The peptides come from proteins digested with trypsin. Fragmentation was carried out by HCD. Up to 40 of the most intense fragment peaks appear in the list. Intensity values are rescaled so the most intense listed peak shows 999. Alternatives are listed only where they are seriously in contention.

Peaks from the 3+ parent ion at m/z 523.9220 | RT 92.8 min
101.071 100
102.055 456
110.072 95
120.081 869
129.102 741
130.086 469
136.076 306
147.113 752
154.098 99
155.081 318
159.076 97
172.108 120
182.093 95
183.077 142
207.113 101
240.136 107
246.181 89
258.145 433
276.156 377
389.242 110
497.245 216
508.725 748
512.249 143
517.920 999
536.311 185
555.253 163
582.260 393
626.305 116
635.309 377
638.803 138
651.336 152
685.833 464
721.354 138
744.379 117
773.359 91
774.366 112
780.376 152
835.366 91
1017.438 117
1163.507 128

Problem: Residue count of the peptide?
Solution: Its length is 13 residues.

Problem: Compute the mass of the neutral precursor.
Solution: Result 1568.744 Da; calc: (m/z − 1.00728) × 3.

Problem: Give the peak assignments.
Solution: 147.113 y1, 276.156 y2, 389.242 y3, 536.311 y4, 651.336 y5, 780.376 y6, 635.309 y10 2+, 685.833 y11 2+, 721.354 y12 2+, 129.102 y1-H2O, 130.086 y1-NH3, 258.145 y2-H2O, 626.305 y10-H2O 2+, 182.093 b2-H2O, 183.077 b2-NH3, 497.245 b5-NH3, 773.359 b7-NH3, 508.725 b9-H2O 2+, 1163.507 b10-H2O, 582.260 b10-H2O 2+, 638.803 b11-H2O 2+, 101.071 a1, 172.108 a2, 517.920 precursor-H2O 3+, 159.076 int. TG, 102.055 E immonium, 120.081 F immonium

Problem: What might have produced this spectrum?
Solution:
- QATGRFEEDFIEK (confident)

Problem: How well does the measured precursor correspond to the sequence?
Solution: The calculated m/z equals 523.9230; accordingly, the error equals -1.9 ppm.

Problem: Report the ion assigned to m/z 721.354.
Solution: mz=721.354; ion=y12 2+; description=the last 12 residues (ATGRFEEDFIEK), charge 2+

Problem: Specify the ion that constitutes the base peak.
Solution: Ion: precursor-H2O 3+. m/z: 517.920. Corresponds to the whole peptide after loss of water.